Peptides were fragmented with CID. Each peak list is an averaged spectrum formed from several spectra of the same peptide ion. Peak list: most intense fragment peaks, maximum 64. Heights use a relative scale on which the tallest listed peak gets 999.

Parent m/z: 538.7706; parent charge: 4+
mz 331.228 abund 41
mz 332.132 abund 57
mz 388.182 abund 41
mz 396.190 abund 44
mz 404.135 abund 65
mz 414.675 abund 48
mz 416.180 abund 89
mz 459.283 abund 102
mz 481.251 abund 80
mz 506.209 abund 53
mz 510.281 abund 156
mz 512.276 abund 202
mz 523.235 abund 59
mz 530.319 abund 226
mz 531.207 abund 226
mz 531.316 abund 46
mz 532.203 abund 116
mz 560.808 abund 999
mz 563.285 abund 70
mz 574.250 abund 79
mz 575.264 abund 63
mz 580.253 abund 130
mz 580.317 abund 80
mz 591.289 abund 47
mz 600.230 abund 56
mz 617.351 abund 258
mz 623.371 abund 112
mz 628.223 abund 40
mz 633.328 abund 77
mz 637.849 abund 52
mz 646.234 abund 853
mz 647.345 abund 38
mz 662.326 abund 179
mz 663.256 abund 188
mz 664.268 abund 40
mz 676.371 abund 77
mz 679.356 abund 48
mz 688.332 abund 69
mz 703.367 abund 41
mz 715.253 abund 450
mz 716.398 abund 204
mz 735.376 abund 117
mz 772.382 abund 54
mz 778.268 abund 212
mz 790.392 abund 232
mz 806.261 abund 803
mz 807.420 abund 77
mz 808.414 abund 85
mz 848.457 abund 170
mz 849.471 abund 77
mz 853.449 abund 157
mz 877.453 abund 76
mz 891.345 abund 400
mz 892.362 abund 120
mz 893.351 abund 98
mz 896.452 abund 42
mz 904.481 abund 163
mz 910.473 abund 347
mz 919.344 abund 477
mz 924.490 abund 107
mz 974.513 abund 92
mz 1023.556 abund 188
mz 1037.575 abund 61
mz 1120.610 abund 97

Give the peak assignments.
331.228 (y3 +IAK); 459.283 (y4 +Q); 530.319 (y5 +A); 716.398 (y6 +W); 853.449 (y7 +H); 910.473 (y8 +G); 1023.556 (y9 +L); 512.276 (y9++); 1120.610 (y10 +P); 560.808 (y10++); 617.351 (y11++ +L); 416.180 (b4); 531.207 (b5 +D); 646.234 (b6 +D); 806.261 (b7 +C[Carbamidomethyl]); 919.344 (b8 +L); 628.223 (b6-H2O); 388.182 (a4); 778.268 (a7); 891.345 (a8); 523.235 (HWAQ internal); 591.289 (PLGHW internal); 662.326 (PLGHWA internal); 531.316 (y5 isotope); 532.203 (b5 isotope); 892.362 (a8 isotope); 893.351 (a8 2nd isotope)

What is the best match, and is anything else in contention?
SRGDDDC[Carbamidomethyl]LLPLGHWAQIAK, secure